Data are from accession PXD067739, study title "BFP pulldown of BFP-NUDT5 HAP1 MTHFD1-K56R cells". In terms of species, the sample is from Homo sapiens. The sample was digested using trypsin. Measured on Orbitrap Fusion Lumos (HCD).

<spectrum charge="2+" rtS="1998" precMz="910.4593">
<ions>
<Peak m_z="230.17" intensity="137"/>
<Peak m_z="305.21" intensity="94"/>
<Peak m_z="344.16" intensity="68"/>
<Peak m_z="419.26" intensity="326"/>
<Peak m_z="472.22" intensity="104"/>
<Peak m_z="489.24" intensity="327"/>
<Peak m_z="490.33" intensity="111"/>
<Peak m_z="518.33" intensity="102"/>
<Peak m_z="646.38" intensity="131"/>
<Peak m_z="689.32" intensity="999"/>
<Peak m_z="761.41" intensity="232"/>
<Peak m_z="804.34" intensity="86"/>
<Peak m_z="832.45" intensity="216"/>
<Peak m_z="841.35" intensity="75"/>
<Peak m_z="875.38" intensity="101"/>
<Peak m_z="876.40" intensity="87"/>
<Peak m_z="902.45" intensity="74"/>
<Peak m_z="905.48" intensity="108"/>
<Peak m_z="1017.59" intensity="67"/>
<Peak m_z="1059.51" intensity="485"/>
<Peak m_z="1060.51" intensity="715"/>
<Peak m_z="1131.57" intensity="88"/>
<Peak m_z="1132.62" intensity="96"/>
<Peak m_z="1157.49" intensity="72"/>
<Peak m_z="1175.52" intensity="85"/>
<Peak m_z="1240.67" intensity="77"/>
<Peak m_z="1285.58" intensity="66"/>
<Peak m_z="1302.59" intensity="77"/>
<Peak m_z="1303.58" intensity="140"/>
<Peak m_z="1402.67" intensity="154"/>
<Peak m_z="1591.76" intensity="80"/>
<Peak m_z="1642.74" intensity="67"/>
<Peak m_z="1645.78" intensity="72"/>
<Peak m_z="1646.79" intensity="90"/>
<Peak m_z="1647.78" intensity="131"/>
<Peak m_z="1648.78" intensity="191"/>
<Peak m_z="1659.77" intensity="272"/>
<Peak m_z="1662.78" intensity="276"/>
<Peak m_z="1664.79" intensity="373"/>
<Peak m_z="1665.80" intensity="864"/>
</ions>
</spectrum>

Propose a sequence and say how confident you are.
(tmtpro)-NVQDAIADAEQRGE
Estimated confidence: near certain

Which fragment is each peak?
489.24 (y4); 689.32 (y6); 875.38 (y8); 1059.51 (y10); 1302.59 (y12); 419.26 (b1); 518.33 (b2); 646.38 (b3); 761.41 (b4); 832.45 (b5); 344.16 (y3-NH3); 472.22 (y4-NH3); 490.33 (a2); 305.21 (whole tag)

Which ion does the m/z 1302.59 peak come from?
That peak, m/z 1302.59, is y12: the last 12 residues (QDAIADAEQRGE), charge 1+.